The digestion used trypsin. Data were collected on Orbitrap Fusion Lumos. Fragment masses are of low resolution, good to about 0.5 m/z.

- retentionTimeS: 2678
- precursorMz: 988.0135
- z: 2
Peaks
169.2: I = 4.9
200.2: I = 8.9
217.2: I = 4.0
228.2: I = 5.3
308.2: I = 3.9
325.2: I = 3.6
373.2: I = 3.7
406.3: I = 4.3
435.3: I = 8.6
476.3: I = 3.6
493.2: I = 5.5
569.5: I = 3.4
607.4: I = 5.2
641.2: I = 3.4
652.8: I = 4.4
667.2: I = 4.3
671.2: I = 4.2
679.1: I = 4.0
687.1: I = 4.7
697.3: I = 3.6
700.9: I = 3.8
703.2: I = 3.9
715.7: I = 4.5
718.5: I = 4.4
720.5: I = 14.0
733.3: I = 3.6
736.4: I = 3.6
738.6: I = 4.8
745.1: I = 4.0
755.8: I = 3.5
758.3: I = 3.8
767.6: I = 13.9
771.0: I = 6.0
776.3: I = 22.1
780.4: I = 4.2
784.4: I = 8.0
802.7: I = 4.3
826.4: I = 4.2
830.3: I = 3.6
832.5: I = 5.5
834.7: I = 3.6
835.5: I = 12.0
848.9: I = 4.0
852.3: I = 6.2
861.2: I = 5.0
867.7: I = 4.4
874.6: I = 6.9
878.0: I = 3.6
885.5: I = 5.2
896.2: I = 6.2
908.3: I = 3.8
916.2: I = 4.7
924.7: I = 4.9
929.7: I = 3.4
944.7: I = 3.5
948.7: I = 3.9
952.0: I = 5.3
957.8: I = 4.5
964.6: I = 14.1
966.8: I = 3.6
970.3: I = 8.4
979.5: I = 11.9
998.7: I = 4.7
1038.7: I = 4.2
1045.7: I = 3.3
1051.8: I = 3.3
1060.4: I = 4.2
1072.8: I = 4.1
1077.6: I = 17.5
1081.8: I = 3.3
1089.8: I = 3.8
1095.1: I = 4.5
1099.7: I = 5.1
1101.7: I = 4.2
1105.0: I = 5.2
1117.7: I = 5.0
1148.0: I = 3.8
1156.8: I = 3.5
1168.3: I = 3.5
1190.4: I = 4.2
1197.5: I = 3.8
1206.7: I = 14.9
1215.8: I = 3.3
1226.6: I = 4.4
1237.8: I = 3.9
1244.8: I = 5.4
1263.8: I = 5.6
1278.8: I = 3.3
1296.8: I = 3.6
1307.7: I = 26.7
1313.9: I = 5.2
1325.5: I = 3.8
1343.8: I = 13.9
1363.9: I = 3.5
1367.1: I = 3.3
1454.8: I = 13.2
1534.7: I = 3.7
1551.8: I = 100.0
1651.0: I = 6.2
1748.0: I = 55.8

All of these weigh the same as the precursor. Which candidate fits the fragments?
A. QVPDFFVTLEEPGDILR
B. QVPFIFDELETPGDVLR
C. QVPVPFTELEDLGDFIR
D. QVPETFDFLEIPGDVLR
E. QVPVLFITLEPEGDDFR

Answer: C
Matched b and y ions by option: 6 for A, 7 for B, 17 for C, 9 for D and 14 for E.

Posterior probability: 0.98
Ion assignments: 435.3 y3 +FIR; 607.4 y5 +GD; 720.5 y6 +L; 835.5 y7 +D; 964.6 y8 +E; 1077.6 y9 +L; 1206.7 y10 +E; 1307.7 y11 +T; 1454.8 y12 +F; 1551.8 y13 +P; 776.3 y13^2+; 1651.0 y14 +V; 1748.0 y15 +P; 874.6 y15^2+; 228.2 b2 +QV; 325.2 b3 +P; 767.6 y13-H2O^2+; 308.2 b3-NH3; 406.3 b4-H2O; 200.2 a2